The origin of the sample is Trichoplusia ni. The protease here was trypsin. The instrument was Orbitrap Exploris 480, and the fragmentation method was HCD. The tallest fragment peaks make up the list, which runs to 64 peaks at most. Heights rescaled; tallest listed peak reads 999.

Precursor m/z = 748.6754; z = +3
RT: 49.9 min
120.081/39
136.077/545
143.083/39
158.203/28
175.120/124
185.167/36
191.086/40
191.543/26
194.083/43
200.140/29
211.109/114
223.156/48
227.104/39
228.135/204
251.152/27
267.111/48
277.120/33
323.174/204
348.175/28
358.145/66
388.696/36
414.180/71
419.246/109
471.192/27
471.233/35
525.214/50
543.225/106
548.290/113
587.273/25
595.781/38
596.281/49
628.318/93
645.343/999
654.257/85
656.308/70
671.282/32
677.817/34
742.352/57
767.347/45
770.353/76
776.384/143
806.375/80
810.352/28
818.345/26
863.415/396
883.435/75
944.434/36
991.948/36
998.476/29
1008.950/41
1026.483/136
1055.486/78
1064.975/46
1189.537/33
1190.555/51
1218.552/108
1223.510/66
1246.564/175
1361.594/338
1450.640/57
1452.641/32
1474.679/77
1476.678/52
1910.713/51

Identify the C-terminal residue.
Arginine (R).

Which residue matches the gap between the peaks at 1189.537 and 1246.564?
The gap comes to 57.027. The residue that fits is glycine (G), residue mass 57.021.

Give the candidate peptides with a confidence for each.
VQEFEHIN[Deamidated]GYYSMPEMIR [99%]

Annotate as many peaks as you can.
175.12 → y_1 +R
419.25 → y_3 +MI
548.29 → y_4 +E
645.34 → y_5 +P
323.17 → y_5(2+)
776.38 → y_6 +M
388.70 → y_6(2+)
863.42 → y_7 +S
1026.48 → y_8 +Y
1189.54 → y_9 +Y
1246.56 → y_10 +G
1361.59 → y_11 +N[Deamidated]
1474.68 → y_12 +I
806.38 → y_13(2+) +H
944.43 → y_15(2+) +FE
1008.95 → y_16(2+) +E
228.14 → b_2 +VQ
770.35 → b_6
883.44 → b_7 +I
1055.49 → b_9 +N[Deamidated]G
1218.55 → b_10 +Y
628.32 → y_5-NH3
211.11 → b_2-NH3
1450.64 → b_12-H2O
200.14 → a_2
742.35 → a_6
1190.56 → a_10
223.16 → int. HI-CO
227.10 → int. PE
251.15 → int. HI
267.11 → int. EH
277.12 → int. EF
358.15 → int. MPE
414.18 → int. FEH
471.19 → int. GYYS
471.23 → int. PEMI
543.23 → int. EFEH
120.08 → F immonium
136.08 → Y immonium

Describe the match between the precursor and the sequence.
The mass error is +0.7 ppm, as the calculated m/z is 748.6749.